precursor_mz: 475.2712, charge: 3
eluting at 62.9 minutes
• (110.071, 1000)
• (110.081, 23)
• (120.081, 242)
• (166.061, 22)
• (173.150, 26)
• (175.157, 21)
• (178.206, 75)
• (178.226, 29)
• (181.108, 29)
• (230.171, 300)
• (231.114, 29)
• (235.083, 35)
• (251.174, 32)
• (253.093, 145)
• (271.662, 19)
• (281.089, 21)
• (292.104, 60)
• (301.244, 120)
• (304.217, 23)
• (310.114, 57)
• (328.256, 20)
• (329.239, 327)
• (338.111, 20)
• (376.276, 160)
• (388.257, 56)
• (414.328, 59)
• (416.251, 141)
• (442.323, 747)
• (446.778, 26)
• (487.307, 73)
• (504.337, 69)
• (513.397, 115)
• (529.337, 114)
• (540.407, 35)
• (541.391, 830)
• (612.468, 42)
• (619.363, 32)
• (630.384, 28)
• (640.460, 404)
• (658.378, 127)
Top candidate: (tmt)-WLEFDQK(tmt)
How sure: 99%
Modified residues: a TMT 6/10/11-plex tag on the N-terminus and a TMT 6/10/11-plex tag on K7
Intensity explained: 23%
Bonds covered: 6 of 6
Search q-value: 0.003
Protein's organism: Mus musculus
Order not fixed by the main ion series: none
Interpreted peaks:
• (110.071, 1000) = unknown
• (110.081, 23) = unknown
• (120.081, 242) = immonium F
• (166.061, 22) = unknown
• (173.150, 26) = unknown
• (175.157, 21) = unknown
• (178.206, 75) = unknown
• (178.226, 29) = unknown
• (181.108, 29) = unknown
• (230.171, 300) = intact tag
• (231.114, 29) = unknown
• (235.083, 35) = unknown
• (251.174, 32) = unknown
• (253.093, 145) = unknown
• (271.662, 19) = unknown
• (281.089, 21) = unknown
• (292.104, 60) = unknown
• (301.244, 120) = unknown
• (304.217, 23) = unknown
• (310.114, 57) = unknown
• (328.256, 20) = unknown
• (329.239, 327) = unknown
• (338.111, 20) = unknown
• (376.276, 160) = y1+
• (388.257, 56) = a1+
• (414.328, 59) = unknown
• (416.251, 141) = b1+
• (442.323, 747) = unknown
• (446.778, 26) = unknown
• (487.307, 73) = y2-NH3+
• (504.337, 69) = y2+
• (513.397, 115) = unknown
• (529.337, 114) = b2+
• (540.407, 35) = unknown
• (541.391, 830) = unknown
• (612.468, 42) = unknown
• (619.363, 32) = y3+
• (630.384, 28) = a3+
• (640.460, 404) = unknown
• (658.378, 127) = b3+

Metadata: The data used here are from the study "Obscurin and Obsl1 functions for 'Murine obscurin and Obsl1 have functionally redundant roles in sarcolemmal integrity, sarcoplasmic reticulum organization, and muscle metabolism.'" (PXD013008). The sample material stems from Mus musculus. Sample details: run type: fraction series; material: tibialis anterior muscle. The sample was digested using trypsin. The measurements used LTQ Orbitrap Elite as the mass spectrometer and HCD for fragmentation.